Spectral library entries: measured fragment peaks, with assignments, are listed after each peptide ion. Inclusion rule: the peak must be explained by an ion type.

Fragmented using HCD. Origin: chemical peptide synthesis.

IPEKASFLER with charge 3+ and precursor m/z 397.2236
120.081 1 immonium F
175.119 1 y(1)+
183.148 1 a(2)+
199.107 1 internal PE-CO
227.102 3 internal PE
304.161 2 y(2)+
355.198 1 internal PEK
359.529 25 y(9)+++
417.245 2 y(3)+
425.742 4 y(7)++
481.257 3 y(8)-H2O++
490.264 5 y(8)++
529.785 3 y(9)-H2O++
538.790 100 y(9)++
564.315 1 y(4)+
651.344 3 y(5)+
722.382 5 y(6)+
850.477 4 y(7)+
979.520 1 y(8)+
Posterior probability: 99%